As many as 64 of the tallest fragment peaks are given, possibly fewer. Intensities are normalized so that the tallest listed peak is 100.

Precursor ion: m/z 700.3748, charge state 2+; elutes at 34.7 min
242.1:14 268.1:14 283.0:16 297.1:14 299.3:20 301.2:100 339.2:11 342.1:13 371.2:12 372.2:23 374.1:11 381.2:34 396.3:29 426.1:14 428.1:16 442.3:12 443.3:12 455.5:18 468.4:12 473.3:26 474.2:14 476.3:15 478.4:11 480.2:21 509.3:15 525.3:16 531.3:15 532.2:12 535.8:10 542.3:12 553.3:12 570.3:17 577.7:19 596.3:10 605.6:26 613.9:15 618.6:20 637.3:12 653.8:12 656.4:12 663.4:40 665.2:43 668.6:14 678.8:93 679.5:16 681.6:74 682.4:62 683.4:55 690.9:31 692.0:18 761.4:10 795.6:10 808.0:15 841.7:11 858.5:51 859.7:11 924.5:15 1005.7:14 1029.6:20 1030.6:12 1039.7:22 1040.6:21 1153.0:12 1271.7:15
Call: KLEGNPGVEDITK - 99%
PTMs: none; Molecular formula: C60H102N16O22; Error: -0.3 ppm; Explained intensity: 24%; Cleavages seen: 8 of 12; Taxon: Bacillus subtilis; Measured neutral mass: 1398.735 Da; Stretches of unproven order: G4-N5, G7-V8, I11-K13
Fragment matches:
ion	m/z
b2	242.1
b3	371.2
y7^2+	381.2
y4	476.3
b5-NH3	525.3
b5	542.3
y5	605.6
b7-NH3	679.5
precursor-H2O^2+	690.9
y7	761.4
b8	795.6
y8	858.5
y8 iso1	859.7
b9	924.5
y10	1029.6
y10 iso1	1030.6
b10	1039.7
y12	1271.7

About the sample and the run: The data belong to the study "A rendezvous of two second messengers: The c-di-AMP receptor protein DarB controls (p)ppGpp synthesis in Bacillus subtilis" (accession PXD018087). The specimen is from Bacillus subtilis subsp. subtilis str. 168. The protein sample was treated with trypsin for digestion. Note that fragmentation was by CID. Fragments were measured at unit resolution, so match them within 0.5 m/z.